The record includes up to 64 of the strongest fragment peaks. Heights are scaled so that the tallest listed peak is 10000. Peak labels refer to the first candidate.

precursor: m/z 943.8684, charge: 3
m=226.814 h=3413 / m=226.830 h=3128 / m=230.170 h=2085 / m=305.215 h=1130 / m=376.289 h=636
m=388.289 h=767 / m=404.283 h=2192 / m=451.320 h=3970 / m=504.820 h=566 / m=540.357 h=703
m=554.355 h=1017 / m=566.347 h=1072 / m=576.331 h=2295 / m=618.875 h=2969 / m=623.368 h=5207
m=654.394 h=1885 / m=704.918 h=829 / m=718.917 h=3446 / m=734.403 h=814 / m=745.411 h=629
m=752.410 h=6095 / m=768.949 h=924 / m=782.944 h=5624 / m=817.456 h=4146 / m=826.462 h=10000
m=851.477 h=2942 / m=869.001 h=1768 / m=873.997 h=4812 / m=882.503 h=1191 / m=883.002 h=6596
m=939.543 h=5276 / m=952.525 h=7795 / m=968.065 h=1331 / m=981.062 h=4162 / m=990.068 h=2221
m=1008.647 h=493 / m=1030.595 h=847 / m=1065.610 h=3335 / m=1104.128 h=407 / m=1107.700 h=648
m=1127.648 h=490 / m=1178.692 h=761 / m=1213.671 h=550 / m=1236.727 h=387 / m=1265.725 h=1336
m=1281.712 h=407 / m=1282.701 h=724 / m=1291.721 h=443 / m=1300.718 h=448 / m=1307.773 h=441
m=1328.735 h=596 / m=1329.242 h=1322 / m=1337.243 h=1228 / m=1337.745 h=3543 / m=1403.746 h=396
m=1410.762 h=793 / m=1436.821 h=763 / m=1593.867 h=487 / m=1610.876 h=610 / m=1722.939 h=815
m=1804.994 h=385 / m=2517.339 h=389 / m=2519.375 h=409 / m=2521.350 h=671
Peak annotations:
451.32,y1 +K(+304.21)
566.35,y2 +D
623.37,y3 +G
752.41,y4 +E
851.48,y5 +V
952.53,y6 +T
1065.61,y7 +I
1178.69,y8 +L
1265.73,y9 +S
1593.87,y12 +AEQ
1127.65,y15^2+ +K(+304.21)VE
1213.67,y17^2+ +GD
404.28,b1 +(+304.21)-V
576.33,b3 +GD
504.82,b4^2+ +K(+304.21)
1107.70,b5 +V
554.36,b5^2+
618.88,b6^2+ +E
1307.77,b7 +A
654.39,b7^2+
1436.82,b8 +E
718.92,b8^2+
782.94,b9^2+ +Q
826.46,b10^2+ +S
883.00,b11^2+ +L
939.54,b12^2+ +I
990.07,b13^2+ +T
1104.13,b15^2+ +VE
734.40,y4-H2O
817.46,b10-H2O^2+
874.00,b11-H2O^2+
981.06,b13-H2O^2+
1030.60,b14-H2O^2+
376.29,a1
305.22,intact tag
Rank 1: (+304.21)-VGDK(+304.21)VEAEQSLITVEGDK(+304.21) - 0.99
Modifications: a TMTpro tag on the N-terminus, a TMTpro tag on K4 and a TMTpro tag on K18
Elemental formula: C105[13C]21H212N24[15N]6O41
Share of listed intensity explained: 76%
Backbone bonds with an ion: 16 of 17
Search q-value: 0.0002
Order taken from the database: G2-D3

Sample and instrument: The digest was prepared with trypsin. Measured on Orbitrap Fusion Lumos.